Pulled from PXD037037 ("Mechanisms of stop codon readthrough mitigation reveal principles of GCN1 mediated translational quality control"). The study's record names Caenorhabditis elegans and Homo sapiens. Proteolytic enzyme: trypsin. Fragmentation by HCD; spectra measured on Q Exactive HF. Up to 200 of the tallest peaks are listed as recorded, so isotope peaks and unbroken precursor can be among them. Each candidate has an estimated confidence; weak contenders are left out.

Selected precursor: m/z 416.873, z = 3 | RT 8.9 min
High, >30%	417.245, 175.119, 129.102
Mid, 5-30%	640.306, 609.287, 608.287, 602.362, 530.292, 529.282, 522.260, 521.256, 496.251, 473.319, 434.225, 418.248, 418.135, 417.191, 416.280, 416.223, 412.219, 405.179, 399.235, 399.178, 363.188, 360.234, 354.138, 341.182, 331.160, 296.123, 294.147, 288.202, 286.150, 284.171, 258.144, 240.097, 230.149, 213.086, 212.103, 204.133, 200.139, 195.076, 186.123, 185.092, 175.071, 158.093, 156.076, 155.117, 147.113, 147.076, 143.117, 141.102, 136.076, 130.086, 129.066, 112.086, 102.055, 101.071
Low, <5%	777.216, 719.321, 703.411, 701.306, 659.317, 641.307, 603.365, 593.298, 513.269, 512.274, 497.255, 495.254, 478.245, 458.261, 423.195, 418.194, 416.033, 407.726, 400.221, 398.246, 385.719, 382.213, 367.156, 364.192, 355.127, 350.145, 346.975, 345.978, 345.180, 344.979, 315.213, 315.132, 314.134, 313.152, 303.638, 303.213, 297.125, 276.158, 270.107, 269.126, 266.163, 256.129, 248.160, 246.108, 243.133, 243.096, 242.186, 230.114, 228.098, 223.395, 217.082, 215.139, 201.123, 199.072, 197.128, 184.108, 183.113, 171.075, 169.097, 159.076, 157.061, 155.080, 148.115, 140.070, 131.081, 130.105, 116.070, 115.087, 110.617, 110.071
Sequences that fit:
#1 KAPDTQSSASEK (prob. 0.99)
PTMs: none | Chemical formula: C50H85N15O22 | Calculated monoisotopic mass: 1247.5994 Da | Backbone bonds with an ion: 9 of 11 | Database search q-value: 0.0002 | Protein: rRNA-processing protein UTP23 homolog (UTP23, Q9BRU9) | Location: 213-224 | Organism: Homo sapiens | Measured neutral mass: 1247.597 Da
Fragment ions:
  129.102 y(1)-H2O
  101.071 immonium Q
  147.113 y(1)
  102.055 immonium E
  130.086 y(1)-NH3
  608.287 y(6)
  363.188 y(3)
  521.256 y(5)
  434.225 y(4)
  412.219 b(4)
  258.144 y(2)-H2O
  200.139 b(2)
  522.260 y(5) 13C
  609.287 y(6) 13C
  183.113 b(2)-NH3
  276.158 y(2)
  719.321 y(7)-NH3
  495.254 b(5)-H2O
  513.269 b(5)
  130.105 y(1)-H2O 13C
  345.180 y(3)-H2O
  364.192 y(3) 13C
  148.115 y(1) 13C